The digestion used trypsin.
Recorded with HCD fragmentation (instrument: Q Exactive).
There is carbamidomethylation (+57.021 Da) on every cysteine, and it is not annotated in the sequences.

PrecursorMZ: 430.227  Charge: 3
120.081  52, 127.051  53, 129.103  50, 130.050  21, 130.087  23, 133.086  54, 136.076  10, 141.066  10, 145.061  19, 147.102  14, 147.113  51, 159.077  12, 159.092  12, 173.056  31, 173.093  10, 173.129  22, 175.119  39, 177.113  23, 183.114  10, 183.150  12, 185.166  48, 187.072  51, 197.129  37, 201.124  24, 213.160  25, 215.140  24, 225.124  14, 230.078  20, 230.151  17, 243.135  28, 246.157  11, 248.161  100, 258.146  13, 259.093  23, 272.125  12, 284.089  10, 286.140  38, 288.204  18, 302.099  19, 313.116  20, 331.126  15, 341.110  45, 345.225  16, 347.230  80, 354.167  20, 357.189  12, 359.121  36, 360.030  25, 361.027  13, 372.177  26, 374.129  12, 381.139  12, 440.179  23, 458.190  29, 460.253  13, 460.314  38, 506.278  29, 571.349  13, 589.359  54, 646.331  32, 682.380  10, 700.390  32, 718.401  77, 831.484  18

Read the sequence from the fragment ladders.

The precursor has m/z 430.227 and charge 3+, which gives a neutral mass of 1287.659 Da.

y ions in order from the C-terminus, measured from water plus a proton (19.018):
y1 147.113: +128.095 = K
y2 248.161: +101.048 = T
y3 347.230: +99.069 = V
y4 460.314: +113.084 = L/I
y5 589.359: +129.045 = E
y6 718.401: +129.042 = E
y7 831.484: +113.083 = L/I
Spacing between the final y ion and MH+: 457.18 = an unread stretch

With a proton (1.007) as the starting point, the b ladder from the N-terminus reads:
b2 173.056: +172.049 = possibly D + G (order not shown)
b3 230.078: +57.022 = G
b4 359.121: +129.043 = E
b5 458.190: +99.069 = V

Combined: <gap 172.049>GEVLEELVTK. These steps give only the mass of each gap. L is written for L/I.

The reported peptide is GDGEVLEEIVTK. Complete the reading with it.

172.049: GD, 172.048 by calculation
Whole peptide: calculated 1287.656 Da, measured 1287.659.

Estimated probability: 0.99
Explained peaks: 147.113 y1, 248.161 y2, 347.230 y3, 460.314 y4, 589.359 y5, 718.401 y6, 831.484 y7, 173.056 b2, 230.078 b3, 359.121 b4, 458.190 b5, 129.103 y1-H2O, 130.087 y1-NH3, 230.151 y2-H2O, 571.349 y5-H2O, 700.390 y6-H2O, 341.110 b4-H2O, 440.179 b5-H2O, 145.061 a2, 331.126 a4, 159.077 GE-CO internal, 173.129 VT-CO internal, 183.114 VT-H2O internal, 185.166 VL-CO internal, 187.072 GE internal, 201.124 VT internal, 213.160 VL internal, 215.140 LE-CO internal, 225.124 LE-H2O internal, 243.135 LE internal, 259.093 EE internal, 284.089 DGE-H2O internal, 286.140 GEV internal, 302.099 DGE internal, 354.167 LEE-H2O internal, 372.177 LEE internal